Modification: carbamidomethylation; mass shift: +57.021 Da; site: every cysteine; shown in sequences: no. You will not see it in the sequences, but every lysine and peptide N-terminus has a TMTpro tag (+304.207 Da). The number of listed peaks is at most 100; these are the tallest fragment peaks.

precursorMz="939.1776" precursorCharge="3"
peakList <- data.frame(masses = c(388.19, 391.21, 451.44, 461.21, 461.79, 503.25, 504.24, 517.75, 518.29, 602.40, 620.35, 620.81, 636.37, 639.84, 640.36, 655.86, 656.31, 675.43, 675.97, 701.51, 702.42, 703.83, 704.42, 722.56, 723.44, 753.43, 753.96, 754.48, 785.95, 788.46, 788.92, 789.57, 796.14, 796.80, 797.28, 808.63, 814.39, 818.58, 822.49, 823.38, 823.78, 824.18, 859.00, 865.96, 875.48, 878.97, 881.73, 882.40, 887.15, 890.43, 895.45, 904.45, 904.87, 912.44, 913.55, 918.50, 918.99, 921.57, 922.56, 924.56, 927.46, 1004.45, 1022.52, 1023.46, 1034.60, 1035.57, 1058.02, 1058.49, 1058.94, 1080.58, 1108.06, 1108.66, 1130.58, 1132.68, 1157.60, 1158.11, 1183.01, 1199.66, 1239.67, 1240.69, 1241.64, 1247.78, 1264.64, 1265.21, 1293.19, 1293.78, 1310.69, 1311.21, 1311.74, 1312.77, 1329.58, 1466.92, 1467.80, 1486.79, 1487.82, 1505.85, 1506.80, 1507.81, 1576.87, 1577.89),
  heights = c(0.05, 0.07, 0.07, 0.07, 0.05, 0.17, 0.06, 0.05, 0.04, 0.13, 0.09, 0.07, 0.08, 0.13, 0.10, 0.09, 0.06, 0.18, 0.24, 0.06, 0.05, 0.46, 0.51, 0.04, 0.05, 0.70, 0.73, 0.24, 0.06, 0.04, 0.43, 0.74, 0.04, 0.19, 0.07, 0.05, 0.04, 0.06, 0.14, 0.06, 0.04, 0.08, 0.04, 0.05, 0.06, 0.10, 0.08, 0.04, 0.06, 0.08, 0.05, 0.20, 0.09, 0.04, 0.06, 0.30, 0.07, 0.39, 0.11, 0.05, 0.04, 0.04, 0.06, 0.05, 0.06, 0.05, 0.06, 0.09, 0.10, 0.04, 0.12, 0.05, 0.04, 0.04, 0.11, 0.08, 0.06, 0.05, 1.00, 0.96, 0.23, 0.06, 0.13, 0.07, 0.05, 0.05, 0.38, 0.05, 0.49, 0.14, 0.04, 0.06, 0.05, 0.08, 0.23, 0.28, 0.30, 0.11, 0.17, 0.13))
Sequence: EAFAVVLDEAGVAPEAQLVVDVGGR
Reliability: 99%
Matched intensity: 47%
Bonds covered: 13 of 24
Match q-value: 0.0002
Protein: Putative esterase (KY5_7982, A0A291QMC3)
Protein positions: 21-45
Taxon: Streptomyces formicae
Fragment matches:
mz,ion
388.19,y4
503.25,y5
602.40,y6
701.51,y7
1239.67,y12
620.35,y12++
1310.69,y13
655.86,y13++
1466.92,y15
723.44,b4
822.49,b5
921.57,b6
1034.60,b7
639.84,b9++
675.43,b10++
1505.85,b12
753.43,b12++
1576.87,b13
788.92,b13++
1058.49,b18++
1108.06,b19++
1157.60,b20++
1264.64,b22++
924.56,y9-H2O
1487.82,b12-H2O
504.24,y5 isotope
823.38,b5 isotope
922.56,b6 isotope
1240.69,y12 isotope
1467.80,y15 isotope
1506.80,b12 isotope
1577.89,b13 isotope

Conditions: Sample species: Streptomyces formicae. Sample conditions: material: whole-cell biomass; medium: SFM agar; time: 5 days growth. The peptides result from digestion with trypsin. Fragment spectra were generated by CID and measured on Orbitrap Eclipse. MS2 resolution: low (0.5 m/z tolerance).